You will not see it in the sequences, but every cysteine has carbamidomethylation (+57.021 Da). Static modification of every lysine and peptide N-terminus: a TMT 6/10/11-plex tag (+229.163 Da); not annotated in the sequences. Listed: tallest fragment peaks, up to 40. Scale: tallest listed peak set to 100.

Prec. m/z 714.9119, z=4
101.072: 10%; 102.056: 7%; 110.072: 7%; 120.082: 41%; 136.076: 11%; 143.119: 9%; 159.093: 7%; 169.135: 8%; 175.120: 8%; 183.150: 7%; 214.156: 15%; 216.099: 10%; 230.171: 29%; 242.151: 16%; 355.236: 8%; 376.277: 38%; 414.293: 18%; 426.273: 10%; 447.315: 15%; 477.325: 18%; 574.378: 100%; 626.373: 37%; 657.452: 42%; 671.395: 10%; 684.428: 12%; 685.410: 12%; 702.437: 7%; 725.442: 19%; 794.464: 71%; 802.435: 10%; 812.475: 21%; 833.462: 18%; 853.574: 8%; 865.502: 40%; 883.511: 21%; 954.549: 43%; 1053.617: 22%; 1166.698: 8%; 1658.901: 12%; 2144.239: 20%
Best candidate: ALPDVSAAVINTNYALAAGLQPTK (almost certain)
Theoretical neutral mass: 2855.6162 Da | Cleavages seen: 13 of 23 | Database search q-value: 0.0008
Peak identities: 101.072 (immonium Q) | 136.076 (immonium Y) | 214.156 (int(LQ-28)) | 216.099 (int(NT)) | 230.171 (whole tag) | 242.151 (int(LQ)) | 355.236 (int(AAVI)) | 376.277 (y(1)) | 414.293 (b(2)) | 477.325 (y(2)) | 574.378 (y(3)) | 626.373 (b(4)) | 684.428 (y(4)-18) | 685.410 (y(4)-17) | 702.437 (y(4)) | 725.442 (b(5)) | 794.464 (b(6)-18) | 812.475 (b(6)) | 865.502 (b(7)-18) | 883.511 (b(7)) | 954.549 (b(8)) | 1053.617 (b(9)) | 1166.698 (b(10)) | 1658.901 (b(14))

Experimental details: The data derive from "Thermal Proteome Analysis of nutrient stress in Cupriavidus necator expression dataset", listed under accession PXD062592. The sample originates from Cupriavidus necator H16. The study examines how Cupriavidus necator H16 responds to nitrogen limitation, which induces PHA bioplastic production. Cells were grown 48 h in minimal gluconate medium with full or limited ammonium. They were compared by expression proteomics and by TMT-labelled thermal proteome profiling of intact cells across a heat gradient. The sample: strain: H16; material: cells. Proteins were cut into peptides with trypsin. MS/MS acquired on Q Exactive. The software merged each recognised isotope cluster into one peak at charge 1.